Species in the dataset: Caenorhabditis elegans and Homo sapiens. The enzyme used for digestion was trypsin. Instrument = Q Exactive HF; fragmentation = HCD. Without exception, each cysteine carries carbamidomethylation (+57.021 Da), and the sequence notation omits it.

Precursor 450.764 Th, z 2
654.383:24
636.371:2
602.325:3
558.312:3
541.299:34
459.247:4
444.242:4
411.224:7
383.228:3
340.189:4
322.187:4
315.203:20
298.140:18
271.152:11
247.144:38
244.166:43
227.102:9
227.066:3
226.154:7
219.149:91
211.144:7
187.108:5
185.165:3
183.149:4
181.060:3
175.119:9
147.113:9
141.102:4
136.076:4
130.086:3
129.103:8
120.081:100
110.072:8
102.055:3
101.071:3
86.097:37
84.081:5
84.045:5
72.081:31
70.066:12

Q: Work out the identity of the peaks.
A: 147.113 = y1 +K; 244.166 = y2 +P; 315.203 = y3 +A; 444.242 = y4 +E; 541.299 = y5 +P; 271.152 = y5^2+; 654.383 = y6 +L; 247.144 = b2 +FV; 129.103 = y1-18; 130.086 = y1-17; 226.154 = y2-18; 636.371 = y6-18; 219.149 = a2; 183.149 = LP-28 internal; 211.144 = LP internal; 227.102 = PE internal; 298.140 = PEA internal; 340.189 = LPE internal; 411.224 = LPEA internal; 70.066 = immonium P; 72.081 = immonium V; 84.045 = immonium E-18; 84.081 = immonium K-17; 86.097 = immonium L/I; 102.055 = immonium E; 120.081 = immonium F

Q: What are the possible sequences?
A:
  FVLPEAPK 99%

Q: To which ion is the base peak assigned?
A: Peak at m/z 120.081, assigned immonium F: the immonium ion of phenylalanine.

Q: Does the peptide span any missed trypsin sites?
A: None present.

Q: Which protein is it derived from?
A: Fungal lipase-type domain-containing protein (CELE_T21H3.1, H2KZV5, Caenorhabditis elegans), residues 17 to 24.

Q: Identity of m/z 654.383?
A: The peak at m/z 654.383 belongs to y6, i.e. the last 6 residues (LPEAPK), charge 1+.